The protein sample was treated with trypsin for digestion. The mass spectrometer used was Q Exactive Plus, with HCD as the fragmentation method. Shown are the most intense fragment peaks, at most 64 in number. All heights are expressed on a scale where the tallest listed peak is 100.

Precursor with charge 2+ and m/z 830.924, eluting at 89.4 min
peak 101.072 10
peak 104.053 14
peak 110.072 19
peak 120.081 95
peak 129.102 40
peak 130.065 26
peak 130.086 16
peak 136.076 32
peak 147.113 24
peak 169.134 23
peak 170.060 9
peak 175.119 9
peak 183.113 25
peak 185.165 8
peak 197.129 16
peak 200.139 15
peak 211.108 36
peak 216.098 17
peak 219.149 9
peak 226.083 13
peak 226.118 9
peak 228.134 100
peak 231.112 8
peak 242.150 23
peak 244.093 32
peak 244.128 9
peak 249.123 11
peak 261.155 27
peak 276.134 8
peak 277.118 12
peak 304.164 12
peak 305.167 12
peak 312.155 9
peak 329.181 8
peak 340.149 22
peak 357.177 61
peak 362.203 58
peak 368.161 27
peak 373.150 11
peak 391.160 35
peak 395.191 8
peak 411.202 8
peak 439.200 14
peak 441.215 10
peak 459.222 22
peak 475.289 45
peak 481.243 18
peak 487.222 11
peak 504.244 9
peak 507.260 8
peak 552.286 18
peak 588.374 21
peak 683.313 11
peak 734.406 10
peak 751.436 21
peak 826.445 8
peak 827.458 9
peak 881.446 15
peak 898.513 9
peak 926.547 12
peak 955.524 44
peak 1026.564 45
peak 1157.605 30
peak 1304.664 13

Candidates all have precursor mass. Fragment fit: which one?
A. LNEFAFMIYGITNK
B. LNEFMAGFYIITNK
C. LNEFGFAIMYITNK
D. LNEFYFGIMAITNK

B fits best. b and y ions matched: 9 for A, 14 for B, 9 for C and 9 for D.

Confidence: high
Peak assignments: 104.053 [Imm-M], 120.081 [Imm-F], 129.102 [y1-H2O], 130.086 [y1-NH3], 136.076 [Imm-Y], 147.113 [y1], 200.139 [a2], 211.108 [b2-NH3], 216.098 [int(TN)], 226.083 [int(NE-H2O)], 228.134 [b2], 244.093 [int(NE)], 244.128 [y2-NH3], 249.123 [int(EF-CO)], 261.155 [y2], 276.134 [int(AGF)], 277.118 [int(EF)], 329.181 [a3], 340.149 [b3-NH3], 357.177 [b3], 362.203 [y3], 368.161 [int(GFY)], 373.150 [int(NEF-H2O)], 391.160 [int(NEF)], 439.200 [int(AGFY)], 475.289 [y4], 481.243 [int(GFYI)], 487.222 [b4-NH3], 504.244 [b4], 588.374 [y5], 734.406 [y6-NH3], 751.436 [y6], 898.513 [y7], 955.524 [y8], 1026.564 [y9], 1157.605 [y10], 1304.664 [y11]